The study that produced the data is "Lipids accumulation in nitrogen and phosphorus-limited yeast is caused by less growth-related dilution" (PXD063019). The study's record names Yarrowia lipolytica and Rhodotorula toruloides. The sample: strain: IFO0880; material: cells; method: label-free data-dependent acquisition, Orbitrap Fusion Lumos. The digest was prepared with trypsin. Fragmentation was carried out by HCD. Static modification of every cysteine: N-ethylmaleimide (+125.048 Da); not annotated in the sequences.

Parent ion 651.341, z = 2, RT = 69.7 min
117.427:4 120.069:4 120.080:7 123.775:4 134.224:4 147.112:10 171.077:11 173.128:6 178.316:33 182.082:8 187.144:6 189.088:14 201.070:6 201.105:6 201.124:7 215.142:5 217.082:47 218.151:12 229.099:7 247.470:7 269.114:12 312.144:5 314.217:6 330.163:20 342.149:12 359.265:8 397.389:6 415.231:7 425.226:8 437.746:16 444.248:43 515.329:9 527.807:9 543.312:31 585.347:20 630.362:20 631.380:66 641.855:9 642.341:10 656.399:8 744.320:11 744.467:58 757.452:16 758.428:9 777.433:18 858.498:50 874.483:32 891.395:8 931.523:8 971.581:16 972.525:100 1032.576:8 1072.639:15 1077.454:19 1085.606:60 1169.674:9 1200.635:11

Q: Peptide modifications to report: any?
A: Nope.

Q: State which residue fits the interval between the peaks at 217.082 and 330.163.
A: The difference is 113.081, which corresponds to leucine or isoleucine (L/I), residue mass 113.084.

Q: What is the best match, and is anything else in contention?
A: TDLCLSNALVK
How sure: almost certain, 99%
Could also be: none

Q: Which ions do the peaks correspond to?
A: y1 at 147.112; y3 at 359.265; y6 at 631.380; y7 at 744.467; y8 at 972.525; y9 at 1085.606; y9²⁺ at 543.312; y10 at 1200.635; b2 at 217.082; b3 at 330.163; a2 at 189.088; prec-H2O²⁺ at 642.341; int. LS-CO at 173.128; int. LS at 201.124; int. LC at 342.149
Probably co-isolated: MPTITTLVPEAK/2 at m/z 650.86, with y2 at 218.151; b2 at 229.099; y4 at 444.248; y6 at 656.399; y7 at 757.452; y8 at 858.498; y9 at 971.581